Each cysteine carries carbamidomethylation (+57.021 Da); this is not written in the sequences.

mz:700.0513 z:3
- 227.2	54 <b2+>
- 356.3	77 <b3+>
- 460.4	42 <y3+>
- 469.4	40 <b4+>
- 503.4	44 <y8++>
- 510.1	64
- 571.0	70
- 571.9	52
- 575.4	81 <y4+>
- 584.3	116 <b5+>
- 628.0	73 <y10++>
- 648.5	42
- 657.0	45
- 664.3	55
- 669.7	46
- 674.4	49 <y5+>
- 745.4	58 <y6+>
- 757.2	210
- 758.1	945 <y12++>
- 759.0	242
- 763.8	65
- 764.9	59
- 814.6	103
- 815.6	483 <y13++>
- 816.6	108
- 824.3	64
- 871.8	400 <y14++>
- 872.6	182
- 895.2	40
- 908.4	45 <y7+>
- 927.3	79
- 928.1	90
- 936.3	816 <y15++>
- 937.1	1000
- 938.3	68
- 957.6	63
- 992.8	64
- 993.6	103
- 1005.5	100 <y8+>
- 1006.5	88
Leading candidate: LLEIDPYLK(+8)PYAVDFQR(+10)
Assignment confidence: 99%
Modifications: a heavy SILAC label on K9 and a heavy SILAC label on R17
Elemental formula: C87[13C]12H150N16[15N]6O27
Bonds covered: 11 of 16
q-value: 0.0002
Source protein: 1,4-alpha-glucan-branching enzyme (GBE1, Q04446)
Position in protein: 31-47
Taxon: Homo sapiens
Neutral mass: 2097.132 Da

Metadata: The sample under study is from Homo sapiens. Protease: trypsin. Tandem mass spectra were obtained on LTQ Orbitrap Velos by means of CID fragmentation. Fragment masses are of low resolution, good to about 0.5 m/z.